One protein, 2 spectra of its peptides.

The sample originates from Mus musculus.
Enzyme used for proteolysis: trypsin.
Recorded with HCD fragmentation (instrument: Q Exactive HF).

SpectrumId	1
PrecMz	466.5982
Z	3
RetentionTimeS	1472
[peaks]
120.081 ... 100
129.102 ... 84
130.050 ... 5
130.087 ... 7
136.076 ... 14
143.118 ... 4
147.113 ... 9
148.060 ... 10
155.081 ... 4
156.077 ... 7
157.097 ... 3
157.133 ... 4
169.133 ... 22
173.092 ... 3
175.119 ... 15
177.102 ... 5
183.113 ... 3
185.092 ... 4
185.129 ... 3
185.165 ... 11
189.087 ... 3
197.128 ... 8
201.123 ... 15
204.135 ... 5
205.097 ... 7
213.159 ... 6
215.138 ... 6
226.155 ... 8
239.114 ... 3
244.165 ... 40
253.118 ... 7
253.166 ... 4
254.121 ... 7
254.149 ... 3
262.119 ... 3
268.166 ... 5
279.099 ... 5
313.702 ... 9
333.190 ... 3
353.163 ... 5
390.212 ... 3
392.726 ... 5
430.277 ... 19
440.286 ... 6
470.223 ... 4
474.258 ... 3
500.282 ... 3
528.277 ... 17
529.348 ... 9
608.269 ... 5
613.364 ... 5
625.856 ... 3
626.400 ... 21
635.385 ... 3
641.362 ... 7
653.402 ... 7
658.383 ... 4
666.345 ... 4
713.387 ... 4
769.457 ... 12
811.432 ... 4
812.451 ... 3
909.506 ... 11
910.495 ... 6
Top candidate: FGGVKPVGSEPVPK
Est. probability: 99%
Identified fragments:
120.081 → imm. F
129.102 → y1-H2O
244.165 → y2
528.277 → b11++
909.506 → y9
147.113 → y1
226.155 → y2-H2O
130.087 → y1-NH3
205.097 → b2
440.286 → y4
177.102 → a2
470.223 → int(PVGSE)
713.387 → y7
262.119 → b3
812.451 → y8
254.149 → int(PVG)
625.856 → y13++

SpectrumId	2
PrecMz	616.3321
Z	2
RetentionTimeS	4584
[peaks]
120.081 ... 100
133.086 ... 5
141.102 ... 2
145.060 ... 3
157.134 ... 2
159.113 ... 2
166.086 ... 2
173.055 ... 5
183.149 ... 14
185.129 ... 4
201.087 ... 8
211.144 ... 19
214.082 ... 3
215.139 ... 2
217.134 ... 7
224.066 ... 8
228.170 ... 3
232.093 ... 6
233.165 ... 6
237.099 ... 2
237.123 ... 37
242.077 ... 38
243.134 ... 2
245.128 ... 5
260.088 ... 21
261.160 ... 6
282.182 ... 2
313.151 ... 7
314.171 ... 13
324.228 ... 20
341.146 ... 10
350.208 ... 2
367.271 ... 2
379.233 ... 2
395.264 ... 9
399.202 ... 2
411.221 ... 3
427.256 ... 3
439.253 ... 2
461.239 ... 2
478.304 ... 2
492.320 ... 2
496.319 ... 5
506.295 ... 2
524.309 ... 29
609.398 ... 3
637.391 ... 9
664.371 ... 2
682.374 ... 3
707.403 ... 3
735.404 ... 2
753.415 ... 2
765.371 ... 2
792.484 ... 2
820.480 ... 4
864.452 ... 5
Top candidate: DGSVPLLAEIFA
Est. probability: 99%
Identified fragments:
120.081 → imm. F
242.077 → b3-H2O
237.123 → y2
524.309 → int(PLLAE)
260.088 → b3
324.228 → int(PLL)
211.144 → int(PL)
183.149 → int(PL-CO)
314.171 → int(LAE)
341.146 → b4-H2O
395.264 → int(PLLA)
637.391 → int(PLLAEI)
201.087 → int(AE)
232.093 → a3
233.165 → int(IF-CO)
261.160 → int(IF)
173.055 → b2
864.452 → b9-H2O
185.129 → int(LA)
427.256 → int(LLAE)
145.060 → a2
682.374 → b7
753.415 → b8
735.404 → b8-H2O
243.134 → int(EI)
461.239 → y4-H2O
215.139 → int(EI-CO)
664.371 → b7-H2O
157.134 → int(LA-CO)
350.208 → y3

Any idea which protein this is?
Electrogenic aspartate/glutamate antiporter SLC25A13, mitochondrial (Slc25a13, Q9QXX4).

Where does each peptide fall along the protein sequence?
DGSVPLLAEIFA (424-435), FGGVKPVGSEPVPK (612-625).

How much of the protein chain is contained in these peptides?
Covered: 26 of 676 residues = 4%.